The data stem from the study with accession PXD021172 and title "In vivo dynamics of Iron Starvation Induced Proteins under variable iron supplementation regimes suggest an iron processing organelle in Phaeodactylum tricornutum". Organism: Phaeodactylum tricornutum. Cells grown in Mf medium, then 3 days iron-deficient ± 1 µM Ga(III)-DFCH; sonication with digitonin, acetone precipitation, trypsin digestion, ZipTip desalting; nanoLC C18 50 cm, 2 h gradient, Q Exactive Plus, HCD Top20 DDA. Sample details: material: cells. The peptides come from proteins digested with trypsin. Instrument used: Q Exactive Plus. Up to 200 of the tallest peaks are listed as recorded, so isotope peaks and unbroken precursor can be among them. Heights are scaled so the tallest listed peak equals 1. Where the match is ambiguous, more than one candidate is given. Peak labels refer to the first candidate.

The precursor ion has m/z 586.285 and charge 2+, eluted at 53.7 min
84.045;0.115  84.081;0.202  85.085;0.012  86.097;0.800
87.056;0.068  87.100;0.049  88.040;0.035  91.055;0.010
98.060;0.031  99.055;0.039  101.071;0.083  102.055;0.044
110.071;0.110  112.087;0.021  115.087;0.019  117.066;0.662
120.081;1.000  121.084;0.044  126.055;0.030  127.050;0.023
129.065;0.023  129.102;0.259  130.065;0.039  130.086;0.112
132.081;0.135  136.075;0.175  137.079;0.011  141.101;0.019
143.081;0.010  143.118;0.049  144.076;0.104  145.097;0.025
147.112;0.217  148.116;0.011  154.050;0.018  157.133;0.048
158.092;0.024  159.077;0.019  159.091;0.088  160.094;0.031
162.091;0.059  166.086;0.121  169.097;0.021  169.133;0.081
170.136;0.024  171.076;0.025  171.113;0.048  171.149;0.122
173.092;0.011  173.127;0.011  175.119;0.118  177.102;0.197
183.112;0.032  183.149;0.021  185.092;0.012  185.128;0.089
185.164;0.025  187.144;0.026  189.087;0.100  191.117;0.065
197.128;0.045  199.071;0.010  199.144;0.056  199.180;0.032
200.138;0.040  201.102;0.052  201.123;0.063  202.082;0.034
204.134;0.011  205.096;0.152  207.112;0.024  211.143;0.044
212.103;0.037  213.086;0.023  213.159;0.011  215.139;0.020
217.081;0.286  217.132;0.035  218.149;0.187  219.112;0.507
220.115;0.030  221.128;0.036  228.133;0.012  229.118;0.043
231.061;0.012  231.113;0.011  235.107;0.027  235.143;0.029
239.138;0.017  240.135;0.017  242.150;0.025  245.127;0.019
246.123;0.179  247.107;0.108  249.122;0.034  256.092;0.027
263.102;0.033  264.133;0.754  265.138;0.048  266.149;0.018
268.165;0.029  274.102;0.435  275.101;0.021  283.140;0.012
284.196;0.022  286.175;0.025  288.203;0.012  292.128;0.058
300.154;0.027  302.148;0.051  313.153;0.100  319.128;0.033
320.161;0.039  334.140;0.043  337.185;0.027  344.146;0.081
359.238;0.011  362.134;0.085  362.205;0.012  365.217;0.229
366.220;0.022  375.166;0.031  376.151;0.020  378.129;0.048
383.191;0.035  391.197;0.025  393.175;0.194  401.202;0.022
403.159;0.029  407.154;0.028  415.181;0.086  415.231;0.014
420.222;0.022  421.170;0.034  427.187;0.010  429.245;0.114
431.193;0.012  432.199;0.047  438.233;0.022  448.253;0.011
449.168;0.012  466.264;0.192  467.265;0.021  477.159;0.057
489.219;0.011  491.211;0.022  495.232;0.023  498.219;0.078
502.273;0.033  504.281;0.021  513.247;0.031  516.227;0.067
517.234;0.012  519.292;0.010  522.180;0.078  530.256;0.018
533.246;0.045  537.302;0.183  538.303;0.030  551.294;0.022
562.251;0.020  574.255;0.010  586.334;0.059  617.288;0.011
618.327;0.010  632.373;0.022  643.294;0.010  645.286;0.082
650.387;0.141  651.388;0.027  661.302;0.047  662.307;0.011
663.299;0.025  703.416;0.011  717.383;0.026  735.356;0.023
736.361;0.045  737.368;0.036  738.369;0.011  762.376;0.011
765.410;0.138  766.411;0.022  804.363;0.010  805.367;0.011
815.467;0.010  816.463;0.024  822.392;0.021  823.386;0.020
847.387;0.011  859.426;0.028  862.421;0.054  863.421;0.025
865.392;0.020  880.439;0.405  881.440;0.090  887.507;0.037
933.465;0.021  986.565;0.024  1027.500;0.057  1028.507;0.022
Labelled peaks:
147.112 → y1
218.149 → y2
365.217 → y3
466.264 → y4
537.302 → y5
650.387 → y6
765.410 → y7
880.439 → y8
1027.500 → y9
292.128 → b2
407.154 → b3
522.180 → b4
129.102 → y1-H2O
130.086 → y1-NH3
200.138 → y2-H2O
201.123 → y2-NH3
448.253 → y4-H2O
519.292 → y5-H2O
632.373 → y6-H2O
862.421 → y8-H2O
117.066 → a1
264.133 → a2
145.097 → int(AT-CO)
157.133 → int(LA-CO)
173.092 → int(AT)
185.128 → int(LA)
191.117 → int(FA-CO)
219.112 → int(FA)
221.128 → int(TF-CO)
229.118 → int(DL)
231.061 → int(DD)
231.113 → int(TF-H2O)
235.107 → int(FD-CO)
249.122 → int(TF)
263.102 → int(FD)
268.165 → int(LAT-H2O)
286.175 → int(LAT)
300.154 → int(DLA)
302.148 → int(ATF-H2O)
320.161 → int(ATF)
344.146 → int(DDL)
378.129 → int(FDD)
391.197 → int(ATFA)
401.202 → int(DLAT)
415.181 → int(DDLA)
491.211 → int(FDDL)
84.081 → immonium K-NH3
86.097 → immonium L/I
88.040 → immonium D
120.081 → immonium F
85.085 → immonium K-NH3+i
87.100 → immonium L/I+i
121.084 → immonium F+i
148.116 → y1+i
220.115 → int(FA)+i
265.138 → a2+i
366.220 → y3+i
467.265 → y4+i
538.303 → y5+i
651.388 → y6+i
766.411 → y7+i
863.421 → y8-H2O+i
881.440 → y8+i
1028.507 → y9+i
Call: (cam)-SFDDLATFAK (prob. 80%)